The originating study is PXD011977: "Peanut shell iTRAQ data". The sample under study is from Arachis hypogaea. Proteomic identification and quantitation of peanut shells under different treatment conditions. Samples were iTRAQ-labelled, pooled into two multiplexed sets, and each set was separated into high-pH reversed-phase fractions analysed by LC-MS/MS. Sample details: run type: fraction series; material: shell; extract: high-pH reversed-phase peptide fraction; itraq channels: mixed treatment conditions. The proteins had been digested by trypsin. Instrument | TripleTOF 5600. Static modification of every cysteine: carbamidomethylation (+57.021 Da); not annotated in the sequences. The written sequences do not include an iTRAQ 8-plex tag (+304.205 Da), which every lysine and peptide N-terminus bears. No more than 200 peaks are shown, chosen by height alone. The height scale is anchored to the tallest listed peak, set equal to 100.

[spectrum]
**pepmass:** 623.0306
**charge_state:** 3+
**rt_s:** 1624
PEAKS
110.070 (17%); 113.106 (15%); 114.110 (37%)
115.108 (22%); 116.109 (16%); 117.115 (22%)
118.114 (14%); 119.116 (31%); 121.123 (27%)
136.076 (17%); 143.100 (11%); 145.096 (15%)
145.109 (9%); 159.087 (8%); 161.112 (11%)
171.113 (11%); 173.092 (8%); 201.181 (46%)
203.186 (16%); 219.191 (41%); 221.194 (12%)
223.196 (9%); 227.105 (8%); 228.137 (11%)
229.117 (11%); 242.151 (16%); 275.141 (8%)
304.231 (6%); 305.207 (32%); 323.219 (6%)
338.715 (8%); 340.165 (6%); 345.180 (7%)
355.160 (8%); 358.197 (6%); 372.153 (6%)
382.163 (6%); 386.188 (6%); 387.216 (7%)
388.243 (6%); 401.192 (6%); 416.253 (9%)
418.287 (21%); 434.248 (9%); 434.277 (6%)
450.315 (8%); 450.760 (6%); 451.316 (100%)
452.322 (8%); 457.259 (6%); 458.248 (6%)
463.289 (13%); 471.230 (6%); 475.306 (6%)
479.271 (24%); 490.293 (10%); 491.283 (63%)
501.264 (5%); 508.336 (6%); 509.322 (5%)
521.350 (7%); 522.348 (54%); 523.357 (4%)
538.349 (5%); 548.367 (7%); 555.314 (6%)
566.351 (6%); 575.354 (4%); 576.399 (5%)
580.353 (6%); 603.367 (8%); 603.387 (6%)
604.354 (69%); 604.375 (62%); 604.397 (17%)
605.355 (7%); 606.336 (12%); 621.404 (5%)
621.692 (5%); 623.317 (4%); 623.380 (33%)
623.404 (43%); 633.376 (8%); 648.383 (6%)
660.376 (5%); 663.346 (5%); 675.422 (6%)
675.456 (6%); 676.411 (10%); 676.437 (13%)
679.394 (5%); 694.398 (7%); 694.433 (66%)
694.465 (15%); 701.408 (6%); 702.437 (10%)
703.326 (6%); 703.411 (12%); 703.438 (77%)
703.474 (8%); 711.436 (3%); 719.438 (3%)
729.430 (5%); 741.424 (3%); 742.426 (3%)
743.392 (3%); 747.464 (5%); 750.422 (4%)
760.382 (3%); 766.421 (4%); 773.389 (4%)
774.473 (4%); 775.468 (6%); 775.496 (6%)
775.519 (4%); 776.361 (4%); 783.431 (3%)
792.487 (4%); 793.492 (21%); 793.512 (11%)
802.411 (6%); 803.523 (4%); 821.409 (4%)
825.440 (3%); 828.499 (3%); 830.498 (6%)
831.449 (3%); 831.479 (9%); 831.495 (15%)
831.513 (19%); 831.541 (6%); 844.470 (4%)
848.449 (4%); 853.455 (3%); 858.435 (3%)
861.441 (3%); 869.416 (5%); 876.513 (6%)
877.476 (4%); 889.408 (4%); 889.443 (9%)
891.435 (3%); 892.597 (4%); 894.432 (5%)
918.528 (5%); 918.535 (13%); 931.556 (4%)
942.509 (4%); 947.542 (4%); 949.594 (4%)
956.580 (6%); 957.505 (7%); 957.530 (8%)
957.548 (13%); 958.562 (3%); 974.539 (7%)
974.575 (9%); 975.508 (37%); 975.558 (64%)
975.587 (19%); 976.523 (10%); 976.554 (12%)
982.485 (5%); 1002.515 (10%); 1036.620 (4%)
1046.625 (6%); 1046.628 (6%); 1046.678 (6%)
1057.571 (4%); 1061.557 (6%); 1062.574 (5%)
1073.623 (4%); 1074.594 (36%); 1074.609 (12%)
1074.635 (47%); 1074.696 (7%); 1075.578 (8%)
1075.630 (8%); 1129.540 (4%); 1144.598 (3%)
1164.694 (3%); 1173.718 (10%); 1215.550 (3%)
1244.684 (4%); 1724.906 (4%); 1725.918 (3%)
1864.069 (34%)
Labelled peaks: 113.106 (tag reporter), 114.110 (tag reporter), 115.108 (tag reporter), 116.109 (tag reporter), 117.115 (tag reporter), 118.114 (tag reporter), 119.116 (tag reporter), 305.207 (tag ion), 338.715 (y4-H2O++), 388.243 (y5-H2O++), 434.277 (y1-NH3), 451.316 (y1), 452.322 (y1 M+1), 463.289 (a1), 475.306 (y7++), 491.283 (b1), 522.348 (y2), 523.357 (y2 M+1), 576.399 (a2), 604.375 (b2), 675.456 (a3), 676.437 (y4-H2O), 694.433 (y4), 703.438 (b3), 775.496 (y5-H2O), 793.512 (y5), 831.495 (b4), 892.597 (y6), 918.535 (b5), 931.556 (y7-H2O), 949.594 (y7), 957.548 (b6-H2O), 958.562 (b6-H2O M+1), 975.558 (b6), 976.554 (b6 M+1), 1036.620 (y8), 1046.628 (a7), 1057.571 (b7-NH3), 1074.635 (b7), 1075.630 (b7 M+1), 1164.694 (y9), 1173.718 (b8), 1244.684 (b9)
Proposed peptides:
1) WIVQSGVVATAK (confidence 99%)
Monoisotopic mass: 1866.1188 Da
Mass error: -26.1 ppm
Share of listed intensity explained: 41%
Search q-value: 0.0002
Organism: Arachis hypogaea
Neutral mass: 1866.070 Da